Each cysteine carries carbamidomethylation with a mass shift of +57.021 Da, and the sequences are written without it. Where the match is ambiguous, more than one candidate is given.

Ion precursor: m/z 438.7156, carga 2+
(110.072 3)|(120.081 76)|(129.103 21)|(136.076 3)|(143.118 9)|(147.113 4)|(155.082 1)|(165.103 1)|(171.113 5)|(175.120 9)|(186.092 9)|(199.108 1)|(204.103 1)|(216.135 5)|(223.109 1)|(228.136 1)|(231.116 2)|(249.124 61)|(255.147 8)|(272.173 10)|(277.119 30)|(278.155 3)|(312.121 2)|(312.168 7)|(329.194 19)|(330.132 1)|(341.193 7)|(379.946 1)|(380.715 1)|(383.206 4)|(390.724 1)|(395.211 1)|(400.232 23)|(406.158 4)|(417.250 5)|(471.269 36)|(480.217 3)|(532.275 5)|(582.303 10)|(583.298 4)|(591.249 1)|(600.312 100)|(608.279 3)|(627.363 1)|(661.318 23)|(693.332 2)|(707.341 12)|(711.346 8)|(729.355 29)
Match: FQ(deam)EAAGPR [0.99]
Modified residues: deamidation on Q2
Chemical formula: C38H57N11O13
Calculated monoisotopic mass: 875.4137 Da
Share of listed intensity explained: 76%
Protein: Zinc finger protein 263 (ZNF263, O14978)
Taxon: Homo sapiens
Precursor neutral mass: 875.417 Da
Assignments: y1 +R = 175.120, y2 +P = 272.173, y3 +G = 329.194, y4 +A = 400.232, y5 +A = 471.269, y6 +E = 600.312, y7 +Q(deam) = 729.355, b2 +FQ(deam) = 277.119, b3 +E = 406.158, y2-NH3 = 255.147, y3-NH3 = 312.168, y4-NH3 = 383.206, y6-H2O = 582.303, y7-H2O = 711.346, a2 = 249.124, internal-GP = 155.082, internal-Q(deam)EA-H2O = 312.121, internal-Q(deam)EA = 330.132, imm(F) = 120.081

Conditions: The origin of the sample is Homo sapiens. Digestion protease: trypsin. The spectra were recorded with HCD fragmentation.